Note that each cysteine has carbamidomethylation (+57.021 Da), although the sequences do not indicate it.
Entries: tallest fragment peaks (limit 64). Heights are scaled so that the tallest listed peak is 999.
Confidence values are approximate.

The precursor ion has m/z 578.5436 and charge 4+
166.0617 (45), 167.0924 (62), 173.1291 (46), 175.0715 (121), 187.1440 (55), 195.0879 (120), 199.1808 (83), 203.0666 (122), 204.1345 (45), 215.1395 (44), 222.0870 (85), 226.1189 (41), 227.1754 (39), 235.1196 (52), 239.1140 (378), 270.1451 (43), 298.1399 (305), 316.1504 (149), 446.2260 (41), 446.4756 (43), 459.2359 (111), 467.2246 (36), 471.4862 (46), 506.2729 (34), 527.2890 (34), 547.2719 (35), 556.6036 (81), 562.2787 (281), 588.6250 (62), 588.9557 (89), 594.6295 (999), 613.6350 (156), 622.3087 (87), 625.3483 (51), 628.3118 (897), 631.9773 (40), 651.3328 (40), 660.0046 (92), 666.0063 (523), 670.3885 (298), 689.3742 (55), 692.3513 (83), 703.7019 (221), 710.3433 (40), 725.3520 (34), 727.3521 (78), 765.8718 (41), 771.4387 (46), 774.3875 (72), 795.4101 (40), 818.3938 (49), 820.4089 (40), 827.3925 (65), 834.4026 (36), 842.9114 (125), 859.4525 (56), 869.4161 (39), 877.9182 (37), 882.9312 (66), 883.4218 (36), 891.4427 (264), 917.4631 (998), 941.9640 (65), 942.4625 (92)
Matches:
1. DSLITPHVSRSSTPRESPCGK (confidence 0.90)
Precursor mass error: +2.9 ppm; Matched intensity: 66%; Neutral mass: 2310.145 Da; Residues the ladder does not order: D1-S2, V8-C19, G20-K21
Fragment matches:
m/z 175.07: a2
m/z 187.14: internal-IT-28
m/z 199.18: internal-LI-28
m/z 203.07: b2
m/z 204.13: y2
m/z 215.14: internal-IT
m/z 227.18: internal-LI
m/z 235.12: internal-PH
m/z 298.14: b3-18
m/z 316.15: b3
m/z 562.28: y15^3
m/z 594.63: y16^3
m/z 628.31: y17^3
m/z 666.01: y18^3
m/z 703.70: y19^3
m/z 765.87: y14-17^2
m/z 774.39: y14^2
m/z 834.40: y15-17^2
m/z 842.91: y15^2
m/z 882.93: y16-17^2
m/z 891.44: y16^2
m/z 917.46: b17-17^2
m/z 941.96: y17^2
m/z 942.46: y17^2 13C

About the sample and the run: The sample under study is from Homo sapiens. Sample details: strain: U2OS; treatment: hydroxyurea; time: 24 h; extract: His10-SUMO-2 conjugate purification (denaturing). The proteins underwent trypsin digestion. MS2 fragmentation method: HCD.